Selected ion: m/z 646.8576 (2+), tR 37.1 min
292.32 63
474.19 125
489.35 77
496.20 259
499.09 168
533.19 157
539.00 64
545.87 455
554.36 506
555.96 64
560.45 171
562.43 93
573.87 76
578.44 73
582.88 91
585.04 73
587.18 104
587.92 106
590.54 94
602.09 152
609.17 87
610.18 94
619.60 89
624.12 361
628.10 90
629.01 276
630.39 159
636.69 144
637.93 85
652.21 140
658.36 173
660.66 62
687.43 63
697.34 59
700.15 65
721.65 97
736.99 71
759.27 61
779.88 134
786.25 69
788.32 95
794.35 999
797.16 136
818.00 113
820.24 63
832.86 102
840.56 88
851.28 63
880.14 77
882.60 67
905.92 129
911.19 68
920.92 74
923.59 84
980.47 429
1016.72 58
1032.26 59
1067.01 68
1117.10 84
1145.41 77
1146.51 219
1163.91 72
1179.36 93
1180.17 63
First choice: IAQWGLQTFTK, probability 0.99
Modifications: none
Chemical formula: C61H93N15O16
Matched intensity: 35%
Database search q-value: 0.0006
Organism: Trichococcus patagoniensis
Stretches of unproven order: I1-Q3, G5-L6, T8-T10
Assignments:
y(7)	794.35
y(9)-18^2+	545.87
y(8)	980.47
y(5)	624.12
y(4)	496.20
b(10)	1146.51
b(4)	499.09
b(6)-17	652.21

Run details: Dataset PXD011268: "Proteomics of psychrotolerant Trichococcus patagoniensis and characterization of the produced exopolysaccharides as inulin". Derived from Trichococcus patagoniensis. Conditions of this sample: strain: DSM 18806T; material: cells; treatment: growth at 0 °C; extract: French press lysate, in-gel tryptic digest; fraction: gel slice c. Protein digestion was performed with trypsin. Mass spectrometer: LTQ Orbitrap. Fragmentation method: CID. MS2 resolution: low (0.5 m/z tolerance).